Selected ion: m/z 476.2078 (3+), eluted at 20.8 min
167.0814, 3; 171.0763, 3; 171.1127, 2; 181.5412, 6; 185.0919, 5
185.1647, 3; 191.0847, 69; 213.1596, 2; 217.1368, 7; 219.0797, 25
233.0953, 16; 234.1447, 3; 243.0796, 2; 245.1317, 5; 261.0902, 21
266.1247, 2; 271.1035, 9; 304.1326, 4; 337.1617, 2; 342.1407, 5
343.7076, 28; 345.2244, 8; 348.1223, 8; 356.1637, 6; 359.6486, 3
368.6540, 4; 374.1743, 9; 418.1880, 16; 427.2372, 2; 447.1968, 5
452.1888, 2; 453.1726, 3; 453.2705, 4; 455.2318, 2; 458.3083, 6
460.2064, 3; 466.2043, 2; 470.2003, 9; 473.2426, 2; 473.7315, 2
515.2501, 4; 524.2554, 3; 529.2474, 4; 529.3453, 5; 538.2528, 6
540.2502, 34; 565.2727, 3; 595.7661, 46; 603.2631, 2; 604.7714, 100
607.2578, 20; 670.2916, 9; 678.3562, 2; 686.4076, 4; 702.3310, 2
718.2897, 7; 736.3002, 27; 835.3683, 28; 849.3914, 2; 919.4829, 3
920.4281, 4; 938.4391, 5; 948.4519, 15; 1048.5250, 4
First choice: SMEMLVEHQAHD, probability 99%
Elemental formula: C58H91N17O21S2 | Calculated monoisotopic mass: 1425.6017 Da | Error: -0.1 ppm | Intensity explained: 80% | Bond coverage: 10 of 11 | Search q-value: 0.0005 | Species: Homo sapiens | Specificity: one end was not made by the enzyme
Ions assigned: [(271.10, "y_2"), (342.14, "y_3"), (470.20, "y_4"), (607.26, "y_5"), (304.13, "y_5 2+"), (736.30, "y_6"), (368.65, "y_6 2+"), (835.37, "y_7"), (418.19, "y_7 2+"), (948.45, "y_8"), (540.25, "y_9 2+"), (604.77, "y_10 2+"), (670.29, "y_11 2+"), (447.20, "y_11 3+"), (219.08, "b_2"), (348.12, "b_3"), (452.19, "y_4-H2O"), (453.17, "y_4-NH3"), (718.29, "y_6-H2O"), (359.65, "y_6-H2O 2+"), (595.77, "y_10-H2O 2+"), (191.08, "a_2"), (185.16, "int. LV-CO"), (213.16, "int. LV"), (217.14, "int. ML-CO"), (233.10, "int. ME-CO"), (243.08, "int. ME-H2O"), (245.13, "int. ML"), (261.09, "int. ME"), (266.12, "int. HQ"), (337.16, "int. HQA"), (356.16, "int. EML-H2O"), (374.17, "int. EML"), (466.20, "int. EHQA"), (473.24, "int. EMLV")]

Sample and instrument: The sample was sourced from Homo sapiens. Sample details: treatment: in situ SDA crosslinking with UV; fraction: SEC fraction 8. Protease used: trypsin. MS used: Orbitrap Eclipse.